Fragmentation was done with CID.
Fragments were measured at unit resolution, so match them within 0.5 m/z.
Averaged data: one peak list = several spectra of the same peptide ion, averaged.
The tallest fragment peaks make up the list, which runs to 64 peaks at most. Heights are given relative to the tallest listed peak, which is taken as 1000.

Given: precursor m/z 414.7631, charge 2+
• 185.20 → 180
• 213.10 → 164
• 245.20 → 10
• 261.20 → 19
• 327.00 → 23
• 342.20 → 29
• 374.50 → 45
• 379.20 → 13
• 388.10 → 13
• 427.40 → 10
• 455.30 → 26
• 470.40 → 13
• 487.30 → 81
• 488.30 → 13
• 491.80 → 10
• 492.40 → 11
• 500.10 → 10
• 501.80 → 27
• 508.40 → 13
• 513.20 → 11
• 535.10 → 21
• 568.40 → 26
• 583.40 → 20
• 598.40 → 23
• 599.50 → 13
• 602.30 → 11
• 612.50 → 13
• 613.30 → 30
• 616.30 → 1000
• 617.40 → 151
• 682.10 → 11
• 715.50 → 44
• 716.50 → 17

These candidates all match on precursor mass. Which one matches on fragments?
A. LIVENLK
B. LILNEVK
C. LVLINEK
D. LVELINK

D.

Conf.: 0.99
Annotated peaks:
185.20	a2
213.10	b2
342.20	b3
455.30	b4
487.30	y4
488.30	y4+i
568.40	b5
598.40	y5-H2O
616.30	y5
617.40	y5+i
715.50	y6
716.50	y6+i